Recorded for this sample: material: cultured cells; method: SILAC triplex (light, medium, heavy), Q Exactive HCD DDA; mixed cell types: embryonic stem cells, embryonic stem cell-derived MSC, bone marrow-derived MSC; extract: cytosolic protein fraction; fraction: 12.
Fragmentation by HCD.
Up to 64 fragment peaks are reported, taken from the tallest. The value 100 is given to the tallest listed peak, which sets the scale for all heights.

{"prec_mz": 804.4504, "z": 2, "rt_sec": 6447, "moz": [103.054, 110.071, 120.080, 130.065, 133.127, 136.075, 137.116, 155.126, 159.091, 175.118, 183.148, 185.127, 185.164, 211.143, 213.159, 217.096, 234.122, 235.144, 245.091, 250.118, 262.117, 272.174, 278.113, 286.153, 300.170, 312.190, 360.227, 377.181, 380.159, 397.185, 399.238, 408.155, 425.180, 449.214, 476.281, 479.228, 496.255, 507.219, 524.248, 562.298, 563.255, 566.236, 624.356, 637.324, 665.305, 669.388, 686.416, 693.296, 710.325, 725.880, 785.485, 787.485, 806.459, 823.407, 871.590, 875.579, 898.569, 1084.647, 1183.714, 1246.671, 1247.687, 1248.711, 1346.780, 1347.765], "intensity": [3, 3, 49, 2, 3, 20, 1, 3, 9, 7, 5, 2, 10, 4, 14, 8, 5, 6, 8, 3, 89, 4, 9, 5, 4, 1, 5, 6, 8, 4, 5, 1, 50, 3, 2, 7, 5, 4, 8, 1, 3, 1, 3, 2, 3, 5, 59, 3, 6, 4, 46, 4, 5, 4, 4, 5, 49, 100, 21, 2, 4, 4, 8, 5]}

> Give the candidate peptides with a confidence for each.
#1 FNYVWIVPITSIR - 0.99

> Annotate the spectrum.
1084.647 → y9
262.117 → b2
686.416 → y6
425.180 → b3
898.569 → y8
120.080 → immonium F
785.485 → y7
1183.714 → y10
136.075 → immonium Y
213.159 → int(IV)
185.164 → int(IV-CO)
159.091 → immonium W
278.113 → int(NY)
524.248 → b4
1346.780 → y11
245.091 → b2-NH3
175.118 → y1
377.181 → int(NYV)
710.325 → b5
669.388 → y6-NH3
496.255 → a4
399.238 → int(VWI)
234.122 → a2
183.148 → int(PI-CO)
286.153 → int(VW)
397.185 → a3
300.170 → int(WI)
272.174 → int(WI-CO)
211.143 → int(PI)
823.407 → b6
507.219 → b4-NH3
250.118 → int(NY-CO)
449.214 → int(YVW)
693.296 → b5-NH3
563.255 → int(NYVW)
476.281 → y4
408.155 → b3-NH3
562.298 → int(YVWI)
312.190 → int(PIT)

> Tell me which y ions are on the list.
y1, y4, y6, y7, y8, y9, y10 and y11.

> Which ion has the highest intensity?
Peak m/z 1084.647 -> y9: the last 9 residues (WIVPITSIR), charge 1+.

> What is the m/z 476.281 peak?
The peak at m/z 476.281 belongs to y4, i.e. the last 4 residues (TSIR), charge 1+.